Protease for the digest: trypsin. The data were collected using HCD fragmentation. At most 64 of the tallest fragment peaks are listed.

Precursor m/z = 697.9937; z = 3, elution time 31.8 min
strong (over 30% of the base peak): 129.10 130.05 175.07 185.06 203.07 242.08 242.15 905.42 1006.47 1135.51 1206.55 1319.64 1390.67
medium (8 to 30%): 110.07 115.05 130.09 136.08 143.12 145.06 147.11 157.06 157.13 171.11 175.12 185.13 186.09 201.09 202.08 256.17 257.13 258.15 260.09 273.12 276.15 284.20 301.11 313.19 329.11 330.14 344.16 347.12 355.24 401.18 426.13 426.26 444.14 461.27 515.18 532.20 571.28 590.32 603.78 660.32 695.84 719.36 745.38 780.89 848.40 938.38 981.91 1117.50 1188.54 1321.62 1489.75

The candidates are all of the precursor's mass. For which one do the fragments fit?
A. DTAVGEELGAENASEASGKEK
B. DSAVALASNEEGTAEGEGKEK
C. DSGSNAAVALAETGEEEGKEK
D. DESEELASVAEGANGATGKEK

C, sequence DSGSNAAVALAETGEEEGKEK.

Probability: 99%
Peaks accounted for:
- y1-H2O, 129.10
- y1-NH3, 130.09
- internal-AV-CO, 143.12
- internal-SG, 145.06
- y1, 147.11
- internal-AL-CO, 157.13
- internal-AV, 171.11
- a2, 175.07
- b2-H2O, 185.06
- internal-AL, 185.13
- internal-NA, 186.09
- internal-AE, 201.09
- internal-SN, 202.08
- b2, 203.07
- b3-H2O, 242.08
- internal-AAV, 242.15
- internal-ALA, 256.17
- internal-NAA, 257.13
- b3, 260.09
- internal-SNA, 273.12
- y2, 276.15
- internal-VAL, 284.20
- internal-AAVA, 313.19
- b4-H2O, 329.11
- internal-GSNA, 330.14
- internal-SNAA, 344.16
- b4, 347.12
- internal-AVAL, 355.24
- b5-NH3, 444.14
- y4, 461.27
- b6-NH3, 515.18
- b6, 532.20
- y5, 590.32
- y11^2+, 603.78
- y12^2+, 660.32
- y13^2+, 695.84
- y6, 719.36
- y14^2+, 745.38
- y15^2+, 780.89
- y7, 848.40
- y8, 905.42
- y9, 1006.47
- y10-H2O, 1117.50
- y10, 1135.51
- y11-H2O, 1188.54
- y11, 1206.55
- y12, 1319.64
- y13, 1390.67
- y14, 1489.75